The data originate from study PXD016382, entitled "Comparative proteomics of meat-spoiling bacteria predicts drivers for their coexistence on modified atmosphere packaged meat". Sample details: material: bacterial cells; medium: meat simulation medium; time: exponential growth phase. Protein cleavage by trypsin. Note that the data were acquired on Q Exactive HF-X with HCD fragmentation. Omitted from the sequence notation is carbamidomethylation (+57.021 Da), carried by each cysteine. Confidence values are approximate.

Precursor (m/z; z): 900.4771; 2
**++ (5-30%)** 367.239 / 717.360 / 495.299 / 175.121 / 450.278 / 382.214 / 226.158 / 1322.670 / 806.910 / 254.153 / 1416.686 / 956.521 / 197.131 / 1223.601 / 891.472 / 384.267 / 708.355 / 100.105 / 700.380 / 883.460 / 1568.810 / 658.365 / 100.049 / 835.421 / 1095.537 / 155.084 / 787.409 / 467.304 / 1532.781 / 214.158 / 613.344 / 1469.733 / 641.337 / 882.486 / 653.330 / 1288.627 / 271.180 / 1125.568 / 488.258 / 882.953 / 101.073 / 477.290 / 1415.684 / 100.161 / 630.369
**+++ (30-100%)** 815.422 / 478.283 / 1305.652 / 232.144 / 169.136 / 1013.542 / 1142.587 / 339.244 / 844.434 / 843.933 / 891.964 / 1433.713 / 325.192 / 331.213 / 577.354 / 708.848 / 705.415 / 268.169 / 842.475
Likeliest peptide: LGPVQYEGNHQVFVGR (0.99)
Modifications: none
Elemental formula: C81H122N24O23
Theoretical neutral mass: 1798.9115 Da
Explained intensity: 91%
Cleavages seen: 15 of 15
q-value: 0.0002
Labelled peaks: y14^2 (815.422), y4 (478.283), y11 (1305.652), y2 (232.144), internal PV-CO (169.136), y9 (1013.542), y10 (1142.587), a4 (339.244), b8 (844.434), y15^2 (843.933), precursor-NH3^2 (891.964), y12 (1433.713), internal PVQ (325.192), y3 (331.213), y5 (577.354), y12-NH3^2 (708.848), y6 (705.415), b3 (268.169), y7 (842.475), b4 (367.239), y12^2 (717.360), b5 (495.299), y1 (175.121), internal GPVQ (382.214), b12 (1322.670), y14-NH3^2 (806.910), internal GPV (254.153), y12-NH3 (1416.686), y8 (956.521), internal PV (197.131), b11 (1223.601), precursor-H2O^2 (891.472), y12-H2O^2 (708.355), b14 (1568.810), b6 (658.365), y15-NH3^2 (835.421), b10 (1095.537), internal GP (155.084), b7 (787.409), a5 (467.304), y13 (1532.781), b13 (1469.733), b6-NH3 (641.337), y11^2 (653.330), y11-NH3 (1288.627), y10-NH3 (1125.568), internal PVQY (488.258), imm. Q (101.073), b5-H2O (477.290), a6 (630.369)